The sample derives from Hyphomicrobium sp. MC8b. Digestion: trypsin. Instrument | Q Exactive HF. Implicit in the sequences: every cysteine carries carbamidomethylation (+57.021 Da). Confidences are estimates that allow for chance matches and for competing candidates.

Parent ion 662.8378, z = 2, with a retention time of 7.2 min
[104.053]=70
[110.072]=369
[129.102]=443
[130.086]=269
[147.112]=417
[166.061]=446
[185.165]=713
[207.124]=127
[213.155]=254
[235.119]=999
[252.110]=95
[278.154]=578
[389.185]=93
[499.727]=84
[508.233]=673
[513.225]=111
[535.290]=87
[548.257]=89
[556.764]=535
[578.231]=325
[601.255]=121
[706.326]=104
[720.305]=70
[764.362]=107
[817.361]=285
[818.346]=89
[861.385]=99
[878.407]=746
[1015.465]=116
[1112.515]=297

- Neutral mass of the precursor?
  With 1.00728 as the proton mass, (m/z − 1.00728) × 2 = 1323.661 Da.

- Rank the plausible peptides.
  VIPHNNDKEMK (99%)

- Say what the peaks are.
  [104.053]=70 imm. M
[110.072]=369 imm. H
[129.102]=443 y1-H2O
[130.086]=269 y1-NH3
[147.112]=417 y1
[166.061]=446 ?
[185.165]=713 a2
[207.124]=127 internal-PH-CO
[213.155]=254 ?
[235.119]=999 internal-PH
[252.110]=95 internal-HN
[278.154]=578 y2
[389.185]=93 y3-H2O
[499.727]=84 y8-NH3++
[508.233]=673 y8++
[513.225]=111 ?
[535.290]=87 y4
[548.257]=89 ?
[556.764]=535 y9++
[578.231]=325 internal-PHNND
[601.255]=121 ?
[706.326]=104 internal-PHNNDK
[720.305]=70 ?
[764.362]=107 y6
[817.361]=285 ?
[818.346]=89 ?
[861.385]=99 y7-NH3
[878.407]=746 y7
[1015.465]=116 y8
[1112.515]=297 y9

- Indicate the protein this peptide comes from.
  Beta sliding clamp (SAMN04488557_0021, A0A1I7MTF9, Hyphomicrobium facile), residues 253 to 263; the same sequence is also encoded elsewhere (other genes: 1).

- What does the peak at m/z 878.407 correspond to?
  The ion y7 accounts for m/z 878.407: the last 7 residues (NNDKEMK), charge 1+.

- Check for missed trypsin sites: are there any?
  The peptide has 1, after K8.

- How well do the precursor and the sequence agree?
  The mass error is +0.4 ppm, as the calculated m/z is 662.8375.